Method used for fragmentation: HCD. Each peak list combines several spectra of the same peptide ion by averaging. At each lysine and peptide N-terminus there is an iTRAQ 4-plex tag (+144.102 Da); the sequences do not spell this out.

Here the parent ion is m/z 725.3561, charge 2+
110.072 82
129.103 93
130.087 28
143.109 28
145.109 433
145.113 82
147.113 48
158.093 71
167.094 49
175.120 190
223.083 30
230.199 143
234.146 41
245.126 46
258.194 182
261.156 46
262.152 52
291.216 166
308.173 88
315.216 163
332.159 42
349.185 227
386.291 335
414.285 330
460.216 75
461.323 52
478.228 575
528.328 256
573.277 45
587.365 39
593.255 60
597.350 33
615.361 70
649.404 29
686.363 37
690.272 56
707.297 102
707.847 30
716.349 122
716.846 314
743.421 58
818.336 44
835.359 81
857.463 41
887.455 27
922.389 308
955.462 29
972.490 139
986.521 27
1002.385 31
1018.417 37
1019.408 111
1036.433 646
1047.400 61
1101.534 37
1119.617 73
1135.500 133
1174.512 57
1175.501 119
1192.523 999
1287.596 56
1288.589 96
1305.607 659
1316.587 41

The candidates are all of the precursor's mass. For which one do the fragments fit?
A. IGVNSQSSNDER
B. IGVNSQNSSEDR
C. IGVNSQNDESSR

Chosen: C (IGVNSQNDESSR). Matched b and y ions per candidate: 13 for A, 15 for B and 20 for C.

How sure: 99%
Fragment annotation: 1192.52 [y11] | 1036.43 [y9] | 478.23 [y4] | 145.11 [tag ion] | 386.29 [a3] | 414.29 [b3] | 716.85 [parent-NH3++] | 922.39 [y8] | 528.33 [b4] | 349.19 [y3] | 175.12 [y1] | 258.19 [b1] | 315.22 [b2] | 230.20 [a1] | 972.49 [b8] | 1135.50 [y10] | 716.35 [parent-H2O++] | 1175.50 [y11-NH3] | 1019.41 [y9-NH3] | 707.30 [y6] | 835.36 [y7] | 460.22 [y4-H2O] | 158.09 [y1-NH3] | 615.36 [b5] | 593.26 [y5] | 743.42 [b6] | 1174.51 [y11-H2O] | 690.27 [y6-NH3] | 262.15 [y2] | 245.13 [y2-NH3] | 818.34 [y7-NH3] | 332.16 [y3-NH3] | 857.46 [b7] | 587.37 [a5] | 1018.42 [y9-H2O] | 1101.53 [b9] | 597.35 [b5-H2O] | 955.46 [b8-NH3]